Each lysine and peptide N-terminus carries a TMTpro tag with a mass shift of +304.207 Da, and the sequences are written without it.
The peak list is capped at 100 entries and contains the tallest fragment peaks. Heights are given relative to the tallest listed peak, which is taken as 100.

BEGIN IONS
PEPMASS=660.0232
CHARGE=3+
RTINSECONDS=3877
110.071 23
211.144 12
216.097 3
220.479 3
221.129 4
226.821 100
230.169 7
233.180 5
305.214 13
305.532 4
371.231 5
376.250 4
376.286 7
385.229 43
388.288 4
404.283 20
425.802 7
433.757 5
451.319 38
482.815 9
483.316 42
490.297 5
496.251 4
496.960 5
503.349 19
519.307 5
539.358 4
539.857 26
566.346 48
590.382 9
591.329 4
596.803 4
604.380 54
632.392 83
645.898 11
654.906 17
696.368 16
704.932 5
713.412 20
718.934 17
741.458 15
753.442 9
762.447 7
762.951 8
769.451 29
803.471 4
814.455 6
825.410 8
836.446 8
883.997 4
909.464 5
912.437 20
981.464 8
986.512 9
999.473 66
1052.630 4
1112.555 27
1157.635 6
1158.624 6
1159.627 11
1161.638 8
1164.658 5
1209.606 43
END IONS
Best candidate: VVEHPLSSESLFSSR
Probability: 0.99
Other candidates: none in contention
Modifications: only the fixed ones | Elemental formula: C81[13C]7H141N21[15N]2O28 | Calculated monoisotopic mass: 1977.0492 Da | Precursor error: -0.7 ppm | Intensity explained: 46% | Protein match: Polyphosphate kinase (ppk, Q6MP55) | Organism: Bdellovibrio bacteriovorus | Observed mass: 1977.048 Da | Stretches of unproven order: S10-L11, F12-R15
Annotated peaks: Imm-H = 110.07; int(PL) = 211.14; tag ion = 305.21; a1 = 376.29; b4²⁺ = 385.23; b1 = 404.28; b5²⁺ = 433.76; b6²⁺ = 490.30; y4 = 496.25; b2 = 503.35; y5-H2O = 591.33; b3 = 632.39; y6 = 696.37; a4 = 741.46; b4 = 769.45; y7 = 825.41; y8 = 912.44; y9-H2O = 981.46; y9 = 999.47; y10 = 1112.56; y11 = 1209.61

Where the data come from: The sample is from Bdellovibrio bacteriovorus HD100. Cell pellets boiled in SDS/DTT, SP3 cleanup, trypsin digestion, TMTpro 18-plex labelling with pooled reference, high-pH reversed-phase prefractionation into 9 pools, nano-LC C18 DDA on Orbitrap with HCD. Sample details: strain: HD100 and K-12 MG1655; material: cell pellet; genotype: wild type; medium: Ca/HEPES buffer. The proteins underwent trypsin digestion. Mass spectrometer used: Orbitrap Fusion Lumos.